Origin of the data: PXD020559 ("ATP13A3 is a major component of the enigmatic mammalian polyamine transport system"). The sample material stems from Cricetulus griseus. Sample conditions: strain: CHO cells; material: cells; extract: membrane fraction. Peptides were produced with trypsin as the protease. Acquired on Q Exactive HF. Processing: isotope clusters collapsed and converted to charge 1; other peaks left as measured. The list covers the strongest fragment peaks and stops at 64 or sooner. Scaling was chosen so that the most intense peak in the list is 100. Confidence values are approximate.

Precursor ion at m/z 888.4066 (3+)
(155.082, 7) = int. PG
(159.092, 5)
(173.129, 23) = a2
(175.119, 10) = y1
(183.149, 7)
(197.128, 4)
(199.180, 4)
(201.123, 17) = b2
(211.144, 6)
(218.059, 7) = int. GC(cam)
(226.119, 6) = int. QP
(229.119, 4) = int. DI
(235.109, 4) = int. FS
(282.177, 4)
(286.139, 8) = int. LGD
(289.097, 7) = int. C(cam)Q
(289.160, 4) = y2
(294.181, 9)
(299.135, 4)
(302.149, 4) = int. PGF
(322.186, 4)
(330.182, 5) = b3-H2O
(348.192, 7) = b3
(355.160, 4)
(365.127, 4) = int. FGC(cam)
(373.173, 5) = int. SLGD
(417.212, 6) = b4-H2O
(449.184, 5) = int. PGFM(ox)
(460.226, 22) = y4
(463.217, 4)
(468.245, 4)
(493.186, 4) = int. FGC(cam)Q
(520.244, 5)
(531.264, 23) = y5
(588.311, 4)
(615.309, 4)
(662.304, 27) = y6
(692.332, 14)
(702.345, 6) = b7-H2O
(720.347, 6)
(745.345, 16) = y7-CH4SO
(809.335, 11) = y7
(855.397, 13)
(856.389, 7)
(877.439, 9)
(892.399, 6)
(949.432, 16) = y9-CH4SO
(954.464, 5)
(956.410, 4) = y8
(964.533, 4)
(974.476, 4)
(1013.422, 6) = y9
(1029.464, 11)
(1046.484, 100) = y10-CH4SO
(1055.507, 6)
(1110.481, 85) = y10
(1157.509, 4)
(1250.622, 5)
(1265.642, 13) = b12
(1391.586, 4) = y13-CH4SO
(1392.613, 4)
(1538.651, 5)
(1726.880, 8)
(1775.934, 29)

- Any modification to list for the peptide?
  Yes, modified as follows: carbamidomethylation on C13 and oxidation on M18.

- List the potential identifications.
  SLFSLGDIVEFGC(cam)QPGFM(ox)MAGNNR - almost certain, 98%

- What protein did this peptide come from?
  Complement component receptor 1-like protein (Cr1l, A0A9J7G080), residues 253 to 276.

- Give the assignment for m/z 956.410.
  m/z 956.410: y8, the last 8 residues (FMMAGNNR), charge 1+.

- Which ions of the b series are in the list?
  b2, b3 and b12.

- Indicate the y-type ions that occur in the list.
  y1, y2, y4, y5, y6, y7, y8, y9 and y10.